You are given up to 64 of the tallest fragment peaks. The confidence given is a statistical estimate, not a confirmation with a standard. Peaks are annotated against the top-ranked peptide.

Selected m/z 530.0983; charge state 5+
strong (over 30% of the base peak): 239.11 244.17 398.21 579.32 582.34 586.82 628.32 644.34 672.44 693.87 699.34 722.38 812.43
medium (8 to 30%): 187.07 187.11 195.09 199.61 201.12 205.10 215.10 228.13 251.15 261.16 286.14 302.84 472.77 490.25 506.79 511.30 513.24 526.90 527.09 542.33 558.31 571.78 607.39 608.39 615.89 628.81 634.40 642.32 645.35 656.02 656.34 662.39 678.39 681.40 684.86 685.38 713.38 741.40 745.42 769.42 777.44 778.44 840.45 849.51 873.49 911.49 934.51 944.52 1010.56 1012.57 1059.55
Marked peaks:
261.16  y3 +GGK
398.21  y4 +H
199.61  y4^2
511.30  y5 +I
582.34  y6 +A
681.40  y7 +V
713.38  b7
490.25  b9^2 +HE
571.78  b10^2 +Y
628.32  b11^2 +L
684.86  b12^2 +L
741.40  b13^2 +L
656.02  b18^3
187.11  y2-17
685.38  a7
286.14  ADV internal
Proposed peptide: KADVDAIHEYLLLKGVEAVAIHGGK (fairly high, 90%)
Mass error: +0.4 ppm
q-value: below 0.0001
From protein: Probable ATP-dependent RNA helicase DDX41 (Ddx41, Q91VN6)
Organism: Mus musculus

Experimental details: Species sampled: Mus musculus. Experimental condition: strain: NRAS-mutated mouse melanoma cells; material: cultured melanoma cells; medium: HAM F-12 with 10% fetal bovine serum; extract: anti-ARAF immunoprecipitation, on-bead tryptic digest. Proteolysis: trypsin. The instrument was Q Exactive HF-X, and the fragmentation method was HCD.